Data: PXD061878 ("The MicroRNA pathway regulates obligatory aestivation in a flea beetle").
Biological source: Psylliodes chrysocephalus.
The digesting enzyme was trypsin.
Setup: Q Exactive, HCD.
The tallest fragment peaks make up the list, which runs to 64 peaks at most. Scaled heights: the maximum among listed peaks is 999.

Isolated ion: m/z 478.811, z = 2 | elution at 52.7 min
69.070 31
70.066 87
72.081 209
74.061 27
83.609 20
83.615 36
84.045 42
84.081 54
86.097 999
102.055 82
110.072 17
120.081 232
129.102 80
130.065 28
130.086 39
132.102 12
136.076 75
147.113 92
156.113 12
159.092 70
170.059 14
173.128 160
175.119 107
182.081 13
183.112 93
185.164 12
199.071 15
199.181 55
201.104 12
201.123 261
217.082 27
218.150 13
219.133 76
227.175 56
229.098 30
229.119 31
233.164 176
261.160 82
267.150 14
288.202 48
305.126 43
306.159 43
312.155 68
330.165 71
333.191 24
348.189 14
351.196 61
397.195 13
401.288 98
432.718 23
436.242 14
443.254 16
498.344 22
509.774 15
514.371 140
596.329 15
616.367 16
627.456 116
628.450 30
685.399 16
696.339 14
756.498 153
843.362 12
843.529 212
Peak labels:
175.119: y1
288.202: y2
401.288: y3
514.371: y4
627.456: y5
756.498: y6
843.529: y7
201.123: b2
330.165: b3
443.254: b4
183.112: b2-H2O
312.155: b3-H2O
173.128: a2
199.071: SE-H2O internal
199.181: LL-CO internal
217.082: SE internal
227.175: LL internal
84.045: imm(E-H2O)
86.097: imm(L/I)
102.055: imm(E)
Ranking:
1. ISELLLLR | 99%
Bond coverage: 7 of 7; Protein match: Dolichyldiphosphatase (PSYICH_LOCUS577, A0A9P0G3P8); Residues: 204-211; Organism: Psylliodes chrysocephalus; Neutral mass: 955.607 Da; Residues the ladder does not order: none